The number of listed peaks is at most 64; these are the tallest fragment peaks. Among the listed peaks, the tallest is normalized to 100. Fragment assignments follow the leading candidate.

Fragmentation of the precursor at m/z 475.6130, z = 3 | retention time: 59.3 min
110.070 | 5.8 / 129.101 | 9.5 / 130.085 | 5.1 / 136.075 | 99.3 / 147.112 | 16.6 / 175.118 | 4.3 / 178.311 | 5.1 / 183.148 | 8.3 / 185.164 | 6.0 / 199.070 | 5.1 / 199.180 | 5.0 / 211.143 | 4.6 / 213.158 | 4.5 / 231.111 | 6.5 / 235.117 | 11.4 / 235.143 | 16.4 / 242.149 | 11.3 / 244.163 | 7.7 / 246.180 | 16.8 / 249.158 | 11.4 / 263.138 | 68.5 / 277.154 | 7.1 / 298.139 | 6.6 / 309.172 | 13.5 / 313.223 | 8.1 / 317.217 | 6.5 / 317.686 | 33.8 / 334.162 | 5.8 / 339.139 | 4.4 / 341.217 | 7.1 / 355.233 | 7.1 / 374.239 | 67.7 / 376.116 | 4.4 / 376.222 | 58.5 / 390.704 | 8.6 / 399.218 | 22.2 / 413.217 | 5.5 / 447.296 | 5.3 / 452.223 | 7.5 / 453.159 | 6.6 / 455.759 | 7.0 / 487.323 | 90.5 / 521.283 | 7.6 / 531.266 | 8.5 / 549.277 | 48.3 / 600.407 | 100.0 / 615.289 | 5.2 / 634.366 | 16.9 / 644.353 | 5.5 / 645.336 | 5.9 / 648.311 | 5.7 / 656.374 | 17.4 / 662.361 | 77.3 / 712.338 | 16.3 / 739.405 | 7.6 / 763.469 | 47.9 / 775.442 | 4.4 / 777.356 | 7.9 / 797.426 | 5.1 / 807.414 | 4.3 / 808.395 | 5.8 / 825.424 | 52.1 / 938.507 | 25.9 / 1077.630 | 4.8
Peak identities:
| m/z | ion |
|---|---|
| 147.112 | y1 |
| 246.180 | y2 |
| 317.217 | y3 |
| 374.239 | y4 |
| 487.323 | y5 |
| 244.163 | y5(2+) |
| 600.407 | y6 |
| 763.469 | y7 |
| 1077.630 | y10 |
| 656.374 | y12(2+) |
| 211.143 | b2 |
| 549.277 | b5 |
| 662.361 | b6 |
| 825.424 | b7 |
| 413.217 | b7(2+) |
| 938.507 | b8 |
| 129.101 | y1-H2O |
| 130.085 | y1-NH3 |
| 531.266 | b5-H2O |
| 644.353 | b6-H2O |
| 645.336 | b6-NH3 |
| 807.414 | b7-H2O |
| 808.395 | b7-NH3 |
| 183.148 | a2 |
| 521.283 | a5 |
| 634.366 | a6 |
| 797.426 | a7 |
| 235.117 | internal PH |
| 242.149 | internal LGA |
| 249.158 | internal IY-CO |
| 277.154 | internal IY |
| 339.139 | internal HSN |
| 341.217 | internal LGAV |
| 355.233 | internal LLGA |
| 452.223 | internal HSNI |
| 712.338 | internal PHSNIY |
| 110.070 | Imm-H |
| 136.075 | Imm-Y |
Best hit: IPHSNIYLLGAVK, probability 0.99
PTMs: none | Chemical formula: C67H109N17O17 | Precursor mass error: -1.1 ppm | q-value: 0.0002 | Order not fixed by the main ion series: S4-N5

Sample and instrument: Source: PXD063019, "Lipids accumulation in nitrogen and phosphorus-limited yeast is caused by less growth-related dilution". Organisms in this study: Yarrowia lipolytica and Rhodotorula toruloides. Protein digestion was performed with trypsin. For these spectra the fragmentation method was HCD.